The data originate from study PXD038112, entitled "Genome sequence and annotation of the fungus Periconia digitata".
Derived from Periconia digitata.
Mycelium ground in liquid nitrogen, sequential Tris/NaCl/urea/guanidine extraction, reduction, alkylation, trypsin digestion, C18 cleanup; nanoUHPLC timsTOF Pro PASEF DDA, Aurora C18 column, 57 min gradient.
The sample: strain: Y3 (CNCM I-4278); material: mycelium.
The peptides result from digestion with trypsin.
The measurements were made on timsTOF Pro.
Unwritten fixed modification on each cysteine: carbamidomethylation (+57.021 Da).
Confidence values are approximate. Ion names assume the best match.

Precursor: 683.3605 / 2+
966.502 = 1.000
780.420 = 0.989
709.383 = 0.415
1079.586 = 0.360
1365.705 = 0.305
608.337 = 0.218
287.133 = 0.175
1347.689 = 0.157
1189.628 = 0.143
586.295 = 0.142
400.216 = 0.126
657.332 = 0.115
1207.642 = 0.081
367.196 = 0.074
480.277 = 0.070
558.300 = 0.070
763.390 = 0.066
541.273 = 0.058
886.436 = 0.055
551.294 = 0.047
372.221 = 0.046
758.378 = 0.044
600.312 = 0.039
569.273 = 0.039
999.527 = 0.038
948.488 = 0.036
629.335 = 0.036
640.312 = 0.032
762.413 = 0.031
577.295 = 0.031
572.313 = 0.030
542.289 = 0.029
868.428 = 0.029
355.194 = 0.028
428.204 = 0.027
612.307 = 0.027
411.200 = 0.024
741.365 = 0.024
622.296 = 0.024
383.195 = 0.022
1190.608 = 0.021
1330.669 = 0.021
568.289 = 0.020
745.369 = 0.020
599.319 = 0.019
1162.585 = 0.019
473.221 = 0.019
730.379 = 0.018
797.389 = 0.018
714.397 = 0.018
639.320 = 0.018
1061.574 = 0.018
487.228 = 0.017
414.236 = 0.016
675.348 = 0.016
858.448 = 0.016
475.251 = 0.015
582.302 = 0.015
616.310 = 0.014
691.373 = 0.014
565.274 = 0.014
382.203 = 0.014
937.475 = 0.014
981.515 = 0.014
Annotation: 367.20 [y3], 480.28 [y4], 608.34 [y6], 709.38 [y7], 355.19 [y7^2], 780.42 [y8], 966.50 [y9], 1079.59 [y10], 1207.64 [y11], 287.13 [b3], 400.22 [b4], 586.30 [b5], 657.33 [b6], 758.38 [b7], 886.44 [b9], 999.53 [b10], 1162.59 [b11], 691.37 [y7-H2O], 762.41 [y8-H2O], 763.39 [y8-NH3], 948.49 [y9-H2O], 1061.57 [y10-H2O], 1189.63 [y11-H2O], 1190.61 [y11-NH3], 382.20 [b4-H2O], 383.20 [b4-NH3], 568.29 [b5-H2O], 569.27 [b5-NH3], 639.32 [b6-H2O], 640.31 [b6-NH3], 797.39 [b8-H2O], 868.43 [b9-H2O], 981.52 [b10-H2O], 372.22 [a4], 558.30 [a5], 629.34 [a6], 730.38 [a7], 858.45 [a9], 1365.71 [precursor]
Suggested sequence: TGQLWATGALYGK (firm, 99%)
Theoretical neutral mass: 1364.7089 Da
Bonds covered: 9 of 12
Neutral mass: 1364.706 Da
Order not shown by the fragments: T1-G2, G8-A9, G12-K13